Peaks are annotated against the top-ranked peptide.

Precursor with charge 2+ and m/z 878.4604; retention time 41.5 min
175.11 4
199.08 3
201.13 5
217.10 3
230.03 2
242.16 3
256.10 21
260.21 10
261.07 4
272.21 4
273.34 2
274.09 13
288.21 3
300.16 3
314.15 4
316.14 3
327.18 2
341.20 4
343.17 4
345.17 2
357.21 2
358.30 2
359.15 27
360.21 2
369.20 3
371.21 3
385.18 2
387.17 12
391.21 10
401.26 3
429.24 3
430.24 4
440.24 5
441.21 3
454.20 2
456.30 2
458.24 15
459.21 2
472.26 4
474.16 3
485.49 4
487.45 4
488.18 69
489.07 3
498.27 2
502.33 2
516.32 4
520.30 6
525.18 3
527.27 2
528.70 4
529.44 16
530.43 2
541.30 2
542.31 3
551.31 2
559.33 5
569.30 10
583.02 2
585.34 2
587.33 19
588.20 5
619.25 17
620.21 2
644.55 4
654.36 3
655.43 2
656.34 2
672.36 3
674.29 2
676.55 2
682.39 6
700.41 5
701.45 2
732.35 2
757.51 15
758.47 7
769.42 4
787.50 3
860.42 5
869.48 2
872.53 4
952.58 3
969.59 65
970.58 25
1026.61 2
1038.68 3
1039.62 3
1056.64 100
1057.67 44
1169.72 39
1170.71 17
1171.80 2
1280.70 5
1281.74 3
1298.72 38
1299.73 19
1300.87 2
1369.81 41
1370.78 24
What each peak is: y1 (175.11), y2 (288.21), y3 (401.26), y4 (529.44), y5 (644.55), y6 (757.51), y7 (872.53), y8 (969.59), y9 (1056.64), y10 (1169.72), y10²⁺ (585.34), y11 (1298.72), y12 (1369.81), b2 (217.10), b3 (274.09), b4 (387.17), b5 (458.24), b6 (587.33), b7 (700.41), b8 (787.50), y8-NH3 (952.58), y9-H2O (1038.68), y11-H2O (1280.70), b2-H2O (199.08), b3-H2O (256.10), b4-H2O (369.20), b5-H2O (440.24), b6-H2O (569.30), b7-H2O (682.39), b8-H2O (769.42), a4 (359.15), a5 (430.24), a6 (559.33), a7 (672.36), precursor-H2O²⁺ (869.48), b5 isotope (459.21), y4 isotope (530.43), b6 isotope (588.20), b7 isotope (701.45), y6 isotope (758.47), y8 isotope (970.58), y9 isotope (1057.67), y10 isotope (1170.71), y11 isotope (1299.73), y12 isotope (1370.78)
Peptide call: DTGLAEISPDLDQILR - near certain, 99%
Calculated monoisotopic mass: 1754.9050 Da; Mass error: +0.7 ppm; Matched intensity: 73%; Measured neutral mass: 1754.906 Da

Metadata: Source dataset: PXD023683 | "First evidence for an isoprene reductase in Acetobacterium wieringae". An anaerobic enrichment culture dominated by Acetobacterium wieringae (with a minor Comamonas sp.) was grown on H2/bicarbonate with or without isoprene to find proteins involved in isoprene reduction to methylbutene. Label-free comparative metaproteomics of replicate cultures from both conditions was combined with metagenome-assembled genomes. Protein cleavage by trypsin. The peptide ions were fragmented by HCD; the mass spectrometer was Orbitrap Fusion Lumos. Fragments were measured at unit resolution, so match them within 0.5 m/z.